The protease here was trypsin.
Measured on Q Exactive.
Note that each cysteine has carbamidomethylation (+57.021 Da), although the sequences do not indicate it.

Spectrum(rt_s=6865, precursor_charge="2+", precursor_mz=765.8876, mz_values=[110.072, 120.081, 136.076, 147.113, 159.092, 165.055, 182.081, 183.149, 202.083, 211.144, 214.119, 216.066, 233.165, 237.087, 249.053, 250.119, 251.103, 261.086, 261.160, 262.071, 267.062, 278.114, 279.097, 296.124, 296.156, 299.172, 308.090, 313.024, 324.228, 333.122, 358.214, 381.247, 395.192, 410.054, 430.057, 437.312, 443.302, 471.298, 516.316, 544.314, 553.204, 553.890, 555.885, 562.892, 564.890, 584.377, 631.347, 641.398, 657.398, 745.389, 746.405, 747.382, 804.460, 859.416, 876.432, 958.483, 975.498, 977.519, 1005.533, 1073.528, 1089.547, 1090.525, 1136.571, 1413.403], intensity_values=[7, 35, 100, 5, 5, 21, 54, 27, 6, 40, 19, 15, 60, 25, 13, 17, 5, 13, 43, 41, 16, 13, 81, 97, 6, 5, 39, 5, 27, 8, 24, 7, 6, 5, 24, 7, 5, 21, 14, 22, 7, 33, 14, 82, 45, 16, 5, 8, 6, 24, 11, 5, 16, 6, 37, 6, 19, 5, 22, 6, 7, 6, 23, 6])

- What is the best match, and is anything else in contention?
  IFPLLGYSNMVNY
ID confidence: near certain

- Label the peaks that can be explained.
  136.08 imm Y, 296.12 y2+, 279.10 y2-NH3+, 233.17 a2+, 182.08 y1+, 261.16 b2+, 211.14 int. PL, 120.08 imm F, 183.15 int. PL-CO, 324.23 int. PLL, 358.21 b3+, 1136.57 b10+, 544.31 int. PLLGY, 1005.53 b9+, 471.30 b4+, 214.12 int. VN, 584.38 b5+, 804.46 b7+, 278.11 y2-H2O+, 333.12 int. SNM, 641.40 b6+, 381.25 int. PLLG, 202.08 int. SN, 395.19 y3+, 631.35 int. PLLGYS, 443.30 a4+, 251.10 int. YS

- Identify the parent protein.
  Hemelipoglycoprotein, putative (IscW_ISCW024299, B7PJC0, Ixodes scapularis), residues 45 to 57.

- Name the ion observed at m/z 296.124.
  You are looking at y2+ at m/z 296.124, which corresponds to the last 2 residues (NY), charge 1+.

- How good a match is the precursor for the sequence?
  theoretical_mz=765.8867; error=+1.2 ppm.

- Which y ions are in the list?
  y1, y2 and y3.